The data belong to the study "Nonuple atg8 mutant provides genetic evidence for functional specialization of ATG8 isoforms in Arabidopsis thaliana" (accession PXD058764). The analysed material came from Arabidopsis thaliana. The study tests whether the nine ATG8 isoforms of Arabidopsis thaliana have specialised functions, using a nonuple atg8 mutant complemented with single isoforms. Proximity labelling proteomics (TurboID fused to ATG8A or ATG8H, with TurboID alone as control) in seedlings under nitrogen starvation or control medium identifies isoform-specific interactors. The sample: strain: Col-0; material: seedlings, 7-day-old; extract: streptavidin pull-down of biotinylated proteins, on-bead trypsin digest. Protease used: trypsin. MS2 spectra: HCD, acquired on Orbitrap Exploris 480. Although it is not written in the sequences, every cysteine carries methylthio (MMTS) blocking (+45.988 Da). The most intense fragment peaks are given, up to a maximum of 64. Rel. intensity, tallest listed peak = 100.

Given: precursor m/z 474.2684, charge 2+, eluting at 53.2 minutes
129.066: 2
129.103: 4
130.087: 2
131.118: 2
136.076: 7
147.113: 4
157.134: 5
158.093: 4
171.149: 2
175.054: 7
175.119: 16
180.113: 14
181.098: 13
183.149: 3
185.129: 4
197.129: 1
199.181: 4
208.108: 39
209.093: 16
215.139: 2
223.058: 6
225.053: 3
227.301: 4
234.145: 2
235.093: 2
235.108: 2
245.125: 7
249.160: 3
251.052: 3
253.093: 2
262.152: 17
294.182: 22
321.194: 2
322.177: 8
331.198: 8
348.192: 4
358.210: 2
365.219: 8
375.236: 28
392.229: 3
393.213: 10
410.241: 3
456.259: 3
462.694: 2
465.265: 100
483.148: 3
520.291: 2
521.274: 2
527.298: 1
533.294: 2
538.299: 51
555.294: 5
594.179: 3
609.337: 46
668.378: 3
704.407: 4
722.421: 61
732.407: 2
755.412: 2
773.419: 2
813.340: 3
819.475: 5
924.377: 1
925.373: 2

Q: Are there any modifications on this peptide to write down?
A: None.

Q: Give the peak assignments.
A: y1 175.12; y2 262.15; y3 375.24; y4 538.30; y5 609.34; y6 722.42; y7 819.48; b4 410.24; b7 773.42; y1-NH3 158.09; y2-NH3 245.13; y3-NH3 358.21; y4-H2O 520.29; y4-NH3 521.27; y6-H2O 704.41; b2-H2O 208.11; b2-NH3 209.09; b3-H2O 321.19; b3-NH3 322.18; b4-H2O 392.23; b4-NH3 393.21; b5-H2O 555.29; b6-H2O 668.38; b7-H2O 755.41; parent-H2O(2+) 465.27; int LA-CO 157.13; int LA 185.13; int AY 235.11; int LAY 348.19; imm. Y 136.08

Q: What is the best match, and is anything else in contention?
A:
#1 QPLAYISR (99%)

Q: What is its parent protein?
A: Isopentenyl-diphosphate delta-isomerase (MDF20.5, Q9FM77), residues 82 to 89 (other genes whose proteins hold it: 2).

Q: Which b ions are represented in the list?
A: b4 and b7.